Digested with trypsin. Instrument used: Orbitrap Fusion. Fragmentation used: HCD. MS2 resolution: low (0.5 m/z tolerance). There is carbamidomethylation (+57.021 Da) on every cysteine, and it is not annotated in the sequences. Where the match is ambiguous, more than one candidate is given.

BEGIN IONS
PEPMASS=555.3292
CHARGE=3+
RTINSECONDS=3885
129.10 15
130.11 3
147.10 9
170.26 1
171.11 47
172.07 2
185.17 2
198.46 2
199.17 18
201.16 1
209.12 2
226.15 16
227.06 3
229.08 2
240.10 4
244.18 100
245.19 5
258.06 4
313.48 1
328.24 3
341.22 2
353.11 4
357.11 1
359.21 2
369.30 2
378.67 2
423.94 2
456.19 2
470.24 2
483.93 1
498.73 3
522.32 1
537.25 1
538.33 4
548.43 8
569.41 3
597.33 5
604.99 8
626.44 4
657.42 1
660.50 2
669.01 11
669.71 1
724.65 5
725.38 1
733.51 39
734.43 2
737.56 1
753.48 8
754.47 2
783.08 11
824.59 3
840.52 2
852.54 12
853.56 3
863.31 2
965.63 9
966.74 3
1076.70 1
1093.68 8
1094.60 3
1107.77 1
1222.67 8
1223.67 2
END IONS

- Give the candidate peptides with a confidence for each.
  VVEQIVRPTGLLDPK
Probability: 99%

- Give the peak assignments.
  {"147.10": "y1", "244.18": "y2", "359.21": "y3", "840.52": "y8", "498.73": "y9++", "548.43": "y10++", "604.99": "y11++", "669.01": "y12++", "733.51": "y13++", "783.08": "y14++", "199.17": "b2", "328.24": "b3", "456.19": "b4", "569.41": "b5", "824.59": "b7", "129.10": "y1-H2O", "226.15": "y2-H2O", "341.22": "y3-H2O", "724.65": "y13-H2O++", "171.11": "a2"}

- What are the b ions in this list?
  b2, b3, b4, b5 and b7.